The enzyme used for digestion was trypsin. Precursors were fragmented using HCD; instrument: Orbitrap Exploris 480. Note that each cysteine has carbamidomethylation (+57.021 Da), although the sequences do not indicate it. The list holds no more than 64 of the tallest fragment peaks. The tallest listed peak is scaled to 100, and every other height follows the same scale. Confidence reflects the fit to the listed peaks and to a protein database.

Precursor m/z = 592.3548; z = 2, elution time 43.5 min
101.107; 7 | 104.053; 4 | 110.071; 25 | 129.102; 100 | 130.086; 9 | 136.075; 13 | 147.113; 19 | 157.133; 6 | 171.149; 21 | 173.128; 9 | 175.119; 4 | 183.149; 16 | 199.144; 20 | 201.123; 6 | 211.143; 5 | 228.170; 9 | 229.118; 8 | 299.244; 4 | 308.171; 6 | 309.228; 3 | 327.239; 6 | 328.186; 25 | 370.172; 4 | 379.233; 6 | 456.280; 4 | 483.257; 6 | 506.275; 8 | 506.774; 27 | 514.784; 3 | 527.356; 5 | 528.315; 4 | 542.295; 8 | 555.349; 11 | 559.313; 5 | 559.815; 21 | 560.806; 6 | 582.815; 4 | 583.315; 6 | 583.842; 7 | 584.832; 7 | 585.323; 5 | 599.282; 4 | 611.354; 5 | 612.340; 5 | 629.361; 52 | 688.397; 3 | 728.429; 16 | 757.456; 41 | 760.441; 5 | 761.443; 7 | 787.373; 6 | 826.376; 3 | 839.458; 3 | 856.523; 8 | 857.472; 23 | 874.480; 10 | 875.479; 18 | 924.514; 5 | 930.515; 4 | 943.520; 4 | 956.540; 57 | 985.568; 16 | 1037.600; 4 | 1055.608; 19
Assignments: 101.11 (imm K); 129.10 (y1-H2O); 130.09 (y1-NH3); 147.11 (y1); 201.12 (a2); 229.12 (b2); 327.24 (int VVK); 328.19 (b3); 379.23 (y6^2); 483.26 (int PQKE); 527.36 (a5); 555.35 (b5); 583.84 (prec-NH3^2); 611.35 (y5-H2O); 612.34 (y5-NH3); 629.36 (y5); 757.46 (y6); 856.52 (y7); 1037.60 (b9)
Putative peptide: EVVVKPQKEK
Chance of being right: 90%
Modified residues: none
Theoretical neutral mass: 1182.6972 Da
Mass error: -1.8 ppm
Precursor neutral mass: 1182.695 Da
Specificity: one end was not made by the enzyme